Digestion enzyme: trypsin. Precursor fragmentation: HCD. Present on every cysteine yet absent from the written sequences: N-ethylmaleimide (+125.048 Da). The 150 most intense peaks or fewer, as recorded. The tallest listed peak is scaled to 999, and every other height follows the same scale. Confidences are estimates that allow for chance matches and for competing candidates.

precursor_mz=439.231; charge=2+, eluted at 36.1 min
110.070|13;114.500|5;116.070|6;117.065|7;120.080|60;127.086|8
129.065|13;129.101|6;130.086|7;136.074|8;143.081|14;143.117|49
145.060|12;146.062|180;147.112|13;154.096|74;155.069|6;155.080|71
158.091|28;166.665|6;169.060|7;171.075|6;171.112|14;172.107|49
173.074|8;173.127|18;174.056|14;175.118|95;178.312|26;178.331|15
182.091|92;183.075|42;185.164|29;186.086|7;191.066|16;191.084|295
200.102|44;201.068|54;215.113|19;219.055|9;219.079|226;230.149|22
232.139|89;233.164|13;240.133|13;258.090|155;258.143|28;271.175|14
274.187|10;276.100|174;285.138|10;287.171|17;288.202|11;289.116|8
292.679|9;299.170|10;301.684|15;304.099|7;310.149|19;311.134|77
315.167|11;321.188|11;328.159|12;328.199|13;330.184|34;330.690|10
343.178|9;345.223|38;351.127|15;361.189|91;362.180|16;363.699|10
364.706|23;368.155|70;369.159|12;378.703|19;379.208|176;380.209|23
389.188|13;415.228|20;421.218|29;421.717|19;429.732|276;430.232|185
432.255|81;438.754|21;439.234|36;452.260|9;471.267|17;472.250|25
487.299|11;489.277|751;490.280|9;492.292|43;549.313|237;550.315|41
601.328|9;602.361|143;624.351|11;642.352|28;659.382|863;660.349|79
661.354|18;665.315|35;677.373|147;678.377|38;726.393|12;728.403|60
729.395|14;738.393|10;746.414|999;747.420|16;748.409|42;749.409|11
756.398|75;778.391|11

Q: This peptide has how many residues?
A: It contains 9 residues.

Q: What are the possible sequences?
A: MSGLGSGLR
Certainty: secure, 99%
Next best: nothing close

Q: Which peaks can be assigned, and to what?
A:
m/z 175.12: y1
m/z 288.20: y2
m/z 345.22: y3
m/z 432.26: y4
m/z 489.28: y5
m/z 602.36: y6
m/z 301.68: y6^2
m/z 659.38: y7
m/z 746.41: y8
m/z 219.08: b2
m/z 276.10: b3
m/z 389.19: b4
m/z 158.09: y1-NH3
m/z 271.18: y2-NH3
m/z 328.20: y3-NH3
m/z 415.23: y4-NH3
m/z 471.27: y5-H2O
m/z 472.25: y5-NH3
m/z 292.68: y6-H2O^2
m/z 642.35: y7-NH3
m/z 321.19: y7-H2O^2
m/z 728.40: y8-H2O
m/z 364.71: y8-H2O^2
m/z 201.07: b2-H2O
m/z 258.09: b3-H2O
m/z 191.08: a2
m/z 361.19: a4
m/z 439.23: prec^2
m/z 117.07: SG-CO internal
m/z 143.12: GL-CO internal
m/z 145.06: SG internal
m/z 171.11: GL internal
m/z 240.13: SGL-H2O internal
m/z 258.14: SGL internal
m/z 315.17: SGLG internal
m/z 490.28: y5 13C
m/z 747.42: y8 13C
Probably co-isolated: QAQGLFGR, charge 2, m/z 438.74; its peaks: b2 200.10, y2 232.14, b3 328.16, y3 379.21, y4 492.29, y5 549.31, y6 677.37, y7 748.41